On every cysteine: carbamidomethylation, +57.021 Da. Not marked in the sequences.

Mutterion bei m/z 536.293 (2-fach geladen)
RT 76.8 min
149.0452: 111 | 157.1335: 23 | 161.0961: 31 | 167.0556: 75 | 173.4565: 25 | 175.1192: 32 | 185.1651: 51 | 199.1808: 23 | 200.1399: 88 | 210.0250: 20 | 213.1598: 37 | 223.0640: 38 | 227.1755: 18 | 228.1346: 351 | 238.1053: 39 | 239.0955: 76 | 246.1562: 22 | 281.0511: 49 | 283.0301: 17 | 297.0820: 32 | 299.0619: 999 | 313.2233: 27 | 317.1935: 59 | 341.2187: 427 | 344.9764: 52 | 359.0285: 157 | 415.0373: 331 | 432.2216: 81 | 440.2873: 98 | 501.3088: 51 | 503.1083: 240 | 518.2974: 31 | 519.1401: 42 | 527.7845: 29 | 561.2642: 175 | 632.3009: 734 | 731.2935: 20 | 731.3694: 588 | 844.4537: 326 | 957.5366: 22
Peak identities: 632.3009 = y6+, 731.3694 = y7+, 341.2187 = b3+, 228.1346 = b2+, 844.4537 = y8+, 561.2642 = y5+, 440.2873 = b4+, 200.1399 = a2+, 432.2216 = y4+, 317.1935 = y3+, 185.1651 = int LV-CO, 213.1598 = int LV, 175.1192 = y1+, 527.7845 = precursor-NH3++, 313.2233 = a3+, 199.1808 = int IL-CO, 246.1562 = y2+, 957.5366 = y9+, 227.1755 = int IL
Best hit: [+43.0058]-AILVAEDAAR
Probability correct: 0.85
Alternative assignments: none found
Elemental formula: C45H78N14O16 | Theoretical neutral mass: 1070.5720 Da | Matched intensity: 56% | Cleavages seen: 9 of 9 | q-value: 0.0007 | Source protein: Methyl-accepting transducer domain-containing protein (cbdbA727, A0A916NZ72) | Protein positions: 374-383

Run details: The sample under study is from Dehalococcoides mccartyi CBDB1. Recorded for this sample: strain: CBDB1; material: cells; medium: carbonate-buffered synthetic medium with acetate, hydrogen and 1,2,3-trichlorobenzene. The digestion used trypsin.